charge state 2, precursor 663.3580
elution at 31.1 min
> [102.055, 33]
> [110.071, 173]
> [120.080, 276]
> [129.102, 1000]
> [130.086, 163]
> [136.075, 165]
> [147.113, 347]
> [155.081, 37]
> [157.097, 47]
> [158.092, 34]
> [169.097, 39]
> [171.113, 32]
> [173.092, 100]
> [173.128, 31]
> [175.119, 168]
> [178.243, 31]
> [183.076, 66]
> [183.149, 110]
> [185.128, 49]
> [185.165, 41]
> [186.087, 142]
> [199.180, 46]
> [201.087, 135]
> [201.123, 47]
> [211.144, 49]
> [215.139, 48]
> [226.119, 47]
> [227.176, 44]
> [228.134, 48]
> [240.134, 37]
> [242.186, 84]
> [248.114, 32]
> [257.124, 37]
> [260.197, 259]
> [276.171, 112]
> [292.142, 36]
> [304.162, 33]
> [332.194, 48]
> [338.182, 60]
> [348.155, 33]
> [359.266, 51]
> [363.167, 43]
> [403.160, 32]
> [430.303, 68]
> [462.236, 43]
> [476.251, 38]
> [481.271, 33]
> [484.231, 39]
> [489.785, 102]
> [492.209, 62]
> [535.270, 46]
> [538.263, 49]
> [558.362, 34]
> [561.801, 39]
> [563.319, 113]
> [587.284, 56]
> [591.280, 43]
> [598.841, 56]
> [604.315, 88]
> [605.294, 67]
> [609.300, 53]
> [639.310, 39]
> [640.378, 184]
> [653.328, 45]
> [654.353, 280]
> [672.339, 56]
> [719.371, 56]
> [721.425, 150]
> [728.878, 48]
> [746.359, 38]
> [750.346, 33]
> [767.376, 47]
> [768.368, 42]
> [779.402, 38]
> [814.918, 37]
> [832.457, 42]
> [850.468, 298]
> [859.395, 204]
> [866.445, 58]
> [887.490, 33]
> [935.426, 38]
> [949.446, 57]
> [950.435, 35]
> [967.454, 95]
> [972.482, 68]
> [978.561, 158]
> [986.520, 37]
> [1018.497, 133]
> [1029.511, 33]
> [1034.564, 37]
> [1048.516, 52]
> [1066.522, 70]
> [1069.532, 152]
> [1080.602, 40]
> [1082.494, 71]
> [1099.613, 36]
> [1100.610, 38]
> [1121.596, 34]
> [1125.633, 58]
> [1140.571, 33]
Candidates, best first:
  EAFKEYQAVLK (near certain)
Calculated monoisotopic mass: 1324.7027 Da
Error: -0.9 ppm
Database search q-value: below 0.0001
Explained peaks:
147.113: y1
260.197: y2
359.266: y3
430.303: y4
558.362: y5
721.425: y6
850.468: y7
978.561: y8
489.785: y8 2+
1125.633: y9
563.319: y9 2+
598.841: y10 2+
201.087: b2
348.155: b3
476.251: b4
605.294: b5
967.454: b8
484.231: b8 2+
1066.522: b9
129.102: y1-H2O
130.086: y1-NH3
242.186: y2-H2O
832.457: y7-H2O
481.271: y8-NH3 2+
183.076: b2-H2O
587.284: b5-H2O
750.346: b6-H2O
949.446: b8-H2O
950.435: b8-NH3
1048.516: b9-H2O
102.055: a1
173.092: a2
654.353: parent-H2O 2+
171.113: int AV
276.171: int FK
363.167: int YQA
462.236: int YQAV
492.209: int EYQA
120.080: imm. F
136.075: imm. Y
Another precursor seems to contribute: ANAPIGYTAYER (2+, m/z 663.33): y1 175.119, b2 186.087, b3 257.124, y2 304.162, y4 538.263, y5 639.310, y7 859.395, y8 972.482, y9 1069.532, y10 1140.571

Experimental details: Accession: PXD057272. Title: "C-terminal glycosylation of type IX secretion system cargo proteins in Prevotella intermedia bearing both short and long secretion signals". Species sampled: Prevotella intermedia ATCC 25611 = DSM 20706. Recorded for this sample: strain: ATCC 25611; medium: brain-heart infusion and tryptic soy broth with hemin, vitamin K and cysteine; time: 24 h growth. Proteolysis: trypsin. Which instrument? Orbitrap Fusion Lumos.